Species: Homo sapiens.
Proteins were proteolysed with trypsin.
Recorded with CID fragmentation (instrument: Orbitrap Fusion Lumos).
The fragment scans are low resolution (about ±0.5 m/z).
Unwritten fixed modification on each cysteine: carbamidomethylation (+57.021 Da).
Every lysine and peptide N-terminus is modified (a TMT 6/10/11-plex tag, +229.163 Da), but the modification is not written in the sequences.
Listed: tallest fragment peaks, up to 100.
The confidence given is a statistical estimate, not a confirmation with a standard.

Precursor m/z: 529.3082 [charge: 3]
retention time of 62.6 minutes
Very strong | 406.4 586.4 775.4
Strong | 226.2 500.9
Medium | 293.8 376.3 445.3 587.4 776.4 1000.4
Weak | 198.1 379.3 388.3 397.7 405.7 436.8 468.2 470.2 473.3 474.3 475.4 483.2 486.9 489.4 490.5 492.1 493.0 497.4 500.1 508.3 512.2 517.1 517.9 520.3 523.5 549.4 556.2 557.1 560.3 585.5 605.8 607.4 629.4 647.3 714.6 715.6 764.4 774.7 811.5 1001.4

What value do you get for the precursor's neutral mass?
From (m/z − 1.00728) × 3 we get 1584.903 Da.

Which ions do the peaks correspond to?
376.3 (y1); 489.4 (y2); 586.4 (y3); 293.8 (y3 2+); 714.6 (y4); 811.5 (y5); 406.4 (y5 2+); 560.3 (b3); 647.3 (b4); 775.4 (b5); 388.3 (b5 2+); 436.8 (b6 2+); 1000.4 (b7); 500.9 (b7 2+); 605.8 (b9 2+); 379.3 (b5-H2O 2+); 490.5 (y2 iso1); 587.4 (y3 iso1); 776.4 (b5 iso1); 1001.4 (b7 iso1)

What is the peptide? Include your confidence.
  GSWSQPQPLK (99%)

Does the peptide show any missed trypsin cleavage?
Missed sites: 0.